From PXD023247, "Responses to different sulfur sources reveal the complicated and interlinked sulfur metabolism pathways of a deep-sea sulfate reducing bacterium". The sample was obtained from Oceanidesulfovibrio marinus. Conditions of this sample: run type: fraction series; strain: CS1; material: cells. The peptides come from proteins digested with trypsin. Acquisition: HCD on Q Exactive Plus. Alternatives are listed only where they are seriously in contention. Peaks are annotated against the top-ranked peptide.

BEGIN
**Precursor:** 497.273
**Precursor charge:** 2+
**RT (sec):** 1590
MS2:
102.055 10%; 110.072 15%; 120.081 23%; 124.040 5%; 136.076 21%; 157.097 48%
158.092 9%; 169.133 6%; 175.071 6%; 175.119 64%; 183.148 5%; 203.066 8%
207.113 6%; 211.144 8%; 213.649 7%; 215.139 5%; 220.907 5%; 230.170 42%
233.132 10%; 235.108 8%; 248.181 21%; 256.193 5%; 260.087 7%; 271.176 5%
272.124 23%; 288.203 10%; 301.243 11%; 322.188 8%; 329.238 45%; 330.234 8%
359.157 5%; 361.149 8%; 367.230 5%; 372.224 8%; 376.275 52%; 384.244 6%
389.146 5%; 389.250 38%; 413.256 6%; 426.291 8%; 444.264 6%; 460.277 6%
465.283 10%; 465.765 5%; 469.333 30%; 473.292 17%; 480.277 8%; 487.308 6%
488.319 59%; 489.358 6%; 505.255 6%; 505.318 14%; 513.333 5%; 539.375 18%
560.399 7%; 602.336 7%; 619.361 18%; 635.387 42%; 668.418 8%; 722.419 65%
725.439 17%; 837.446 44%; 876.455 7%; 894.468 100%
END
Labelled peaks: 120.081 is imm F, 157.097 is b2, 158.092 is y1-17, 175.071 is int. DS-28, 175.119 is y1, 203.066 is int. DS, 207.113 is int. SF-28, 215.139 is int. TL, 235.108 is int. SF, 260.087 is int. GDS, 271.176 is y2-17, 272.124 is b3, 288.203 is y2, 359.157 is b4, 372.224 is y3-17, 389.250 is y3, 488.319 is y4, 635.387 is y5, 722.419 is y6, 837.446 is y7, 876.455 is y8-18, 894.468 is y8
Top candidate: VGDSFVTLR
Probability correct: 99%
Mods: none
Formula: C44H72N12O14
Share of listed intensity explained: 53%
Precursor neutral mass: 992.531 Da
Order taken from the database: none